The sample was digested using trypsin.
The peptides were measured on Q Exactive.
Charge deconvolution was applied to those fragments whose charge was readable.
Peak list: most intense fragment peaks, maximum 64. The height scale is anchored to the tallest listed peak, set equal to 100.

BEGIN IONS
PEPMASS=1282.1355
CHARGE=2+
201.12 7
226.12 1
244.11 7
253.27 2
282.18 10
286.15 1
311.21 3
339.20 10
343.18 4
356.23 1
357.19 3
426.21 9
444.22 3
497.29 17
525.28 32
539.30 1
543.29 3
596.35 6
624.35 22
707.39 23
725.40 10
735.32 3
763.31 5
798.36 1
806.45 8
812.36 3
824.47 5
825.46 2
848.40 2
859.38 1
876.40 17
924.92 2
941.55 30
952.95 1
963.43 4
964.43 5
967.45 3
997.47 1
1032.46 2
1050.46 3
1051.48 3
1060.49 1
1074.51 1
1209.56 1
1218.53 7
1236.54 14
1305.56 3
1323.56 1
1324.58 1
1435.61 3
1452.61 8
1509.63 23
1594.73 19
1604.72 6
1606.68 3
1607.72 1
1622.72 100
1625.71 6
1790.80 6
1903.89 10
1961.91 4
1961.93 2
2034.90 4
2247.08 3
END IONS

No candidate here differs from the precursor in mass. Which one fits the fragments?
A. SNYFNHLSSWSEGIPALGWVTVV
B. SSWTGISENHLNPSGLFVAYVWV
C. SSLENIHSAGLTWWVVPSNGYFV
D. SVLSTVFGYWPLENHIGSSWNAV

A

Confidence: 99%
Interpreted peaks: 201.12 [int LS], 244.11 [int GW], 282.18 [int IPA], 286.15 [int WV], 339.20 [int GIPA], 343.18 [int GWV], 357.19 [int LGW], 444.22 [int GWVT], 525.28 [int PALGW], 624.35 [int PALGWV], 735.32 [a6], 763.31 [b6], 848.40 [a7], 876.40 [b7], 941.55 [y9], 963.43 [b8], 1032.46 [b9-H2O], 1050.46 [b9], 1218.53 [b10-H2O], 1236.54 [b10], 1305.56 [b11-H2O], 1323.56 [b11], 1452.61 [b12], 1509.63 [b13], 1594.73 [a14], 1604.72 [b14-H2O], 1622.72 [b14], 1790.80 [b16], 1903.89 [b17]